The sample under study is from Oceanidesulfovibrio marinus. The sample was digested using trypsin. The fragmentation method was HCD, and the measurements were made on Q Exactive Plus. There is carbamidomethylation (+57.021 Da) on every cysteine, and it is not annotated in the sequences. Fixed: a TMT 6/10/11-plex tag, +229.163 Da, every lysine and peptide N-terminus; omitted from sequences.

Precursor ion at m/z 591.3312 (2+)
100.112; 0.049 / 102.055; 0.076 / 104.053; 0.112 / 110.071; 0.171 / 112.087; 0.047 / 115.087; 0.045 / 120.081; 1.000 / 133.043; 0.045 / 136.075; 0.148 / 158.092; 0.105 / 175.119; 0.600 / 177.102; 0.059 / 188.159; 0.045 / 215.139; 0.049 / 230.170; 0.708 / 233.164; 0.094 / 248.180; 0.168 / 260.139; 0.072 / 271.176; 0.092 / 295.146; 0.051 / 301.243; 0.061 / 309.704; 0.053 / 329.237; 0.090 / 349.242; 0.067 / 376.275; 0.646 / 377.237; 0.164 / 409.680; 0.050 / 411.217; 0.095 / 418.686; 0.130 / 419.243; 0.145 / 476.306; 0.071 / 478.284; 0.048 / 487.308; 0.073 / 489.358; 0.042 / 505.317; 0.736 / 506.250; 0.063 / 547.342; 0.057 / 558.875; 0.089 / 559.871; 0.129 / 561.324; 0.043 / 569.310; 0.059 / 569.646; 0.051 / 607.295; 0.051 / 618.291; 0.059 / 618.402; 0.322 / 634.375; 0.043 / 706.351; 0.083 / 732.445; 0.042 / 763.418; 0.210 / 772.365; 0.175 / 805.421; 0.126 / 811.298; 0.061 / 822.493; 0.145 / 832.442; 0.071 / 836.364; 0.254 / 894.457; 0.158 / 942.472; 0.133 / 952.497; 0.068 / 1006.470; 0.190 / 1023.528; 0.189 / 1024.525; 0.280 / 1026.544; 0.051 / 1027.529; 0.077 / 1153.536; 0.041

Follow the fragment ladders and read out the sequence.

Neutral precursor mass: 1180.648 Da, from m/z 591.3312 at charge 2+.

y ladder, read from the C-terminal end, beginning with water plus a proton (19.018):
y1 175.119: +156.101 = R
y3 419.243: +244.124 = a gap consistent with F + P, or L/I + M
y? 706.351: +287.108 = a gap consistent with T + W
y? 805.421: +99.070 = V
What is left from the last y ion to MH+: 376.23 = F with the terminal +229.16

Start at 1.007 (a proton) and follow the b series from the N-terminus:
b1 377.237: +376.230 = F with the terminal +229.16
b2 476.306: +99.069 = V
b3 547.342: +71.036 = A
b4 634.375: +87.033 = S
b5 763.418: +129.043 = E
b6 894.457: +131.039 = M
What remains between the final b ion and the whole peptide (MH+, less water)? 269.19 = a gap consistent with L/I + R

Given the precursor mass, the b ion at 894.457 and the y ion at 175.119 break bonds that are 113.09 apart: L/I

Spectrum assigned to FVASEMLR (calc. 1180.648 Da). The mass differences alone cannot distinguish L from I.

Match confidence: 99%
Ions assigned: 175.119: y1; 419.243: y3; 706.351: y6; 805.421: y7; 377.237: b1; 476.306: b2; 547.342: b3; 634.375: b4; 763.418: b5; 894.457: b6; 158.092: y1-NH3; 271.176: y2-NH3; 618.291: y5-NH3; 349.242: a1; 102.055: imm E; 104.053: imm M; 112.087: imm R-NH3; 120.081: imm F; 230.170: intact tag